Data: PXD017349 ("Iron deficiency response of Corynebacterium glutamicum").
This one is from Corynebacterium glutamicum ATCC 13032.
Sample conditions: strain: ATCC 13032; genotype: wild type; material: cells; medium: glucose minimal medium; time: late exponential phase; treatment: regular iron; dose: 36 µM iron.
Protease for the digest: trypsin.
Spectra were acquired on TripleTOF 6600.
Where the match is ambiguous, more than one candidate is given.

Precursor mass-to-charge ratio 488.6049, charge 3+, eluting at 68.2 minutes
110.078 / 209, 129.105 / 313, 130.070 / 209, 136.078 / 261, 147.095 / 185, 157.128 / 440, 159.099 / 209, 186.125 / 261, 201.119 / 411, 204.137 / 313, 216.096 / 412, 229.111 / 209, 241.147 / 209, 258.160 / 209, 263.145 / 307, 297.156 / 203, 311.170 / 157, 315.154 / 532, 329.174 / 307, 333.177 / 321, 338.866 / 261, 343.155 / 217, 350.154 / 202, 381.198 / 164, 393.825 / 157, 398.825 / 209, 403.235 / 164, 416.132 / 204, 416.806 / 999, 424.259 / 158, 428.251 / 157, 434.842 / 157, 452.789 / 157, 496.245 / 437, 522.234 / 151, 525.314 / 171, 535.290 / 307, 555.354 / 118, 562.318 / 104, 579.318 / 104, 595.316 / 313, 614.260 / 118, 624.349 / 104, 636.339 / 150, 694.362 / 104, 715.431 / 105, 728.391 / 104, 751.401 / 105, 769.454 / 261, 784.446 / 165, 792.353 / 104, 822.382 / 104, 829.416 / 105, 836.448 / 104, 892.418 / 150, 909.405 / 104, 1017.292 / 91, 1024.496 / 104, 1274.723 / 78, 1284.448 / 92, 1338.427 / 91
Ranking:
* ITNVVSVGVVYEGK [0.90]
PTMs: none; Calculated mass: 1462.8031 Da; Error: -7.0 ppm; Cleavages seen: 6 of 13; Source protein: Lsr2 family protein (Cgl1746, Q8NPR5); Protein positions: 24-37; Taxon: Corynebacterium glutamicum; Measured neutral mass: 1462.793 Da; Order not shown by the fragments: I1-V4, V5-V7, G8-V9, G13-K14
Peak identities:
Y immonium: 136.078
y2-H2O: 186.125
y2: 204.137
b3-H2O: 311.170
y3: 333.177
b4: 428.251
y4: 496.245
y5: 595.316
y7: 751.401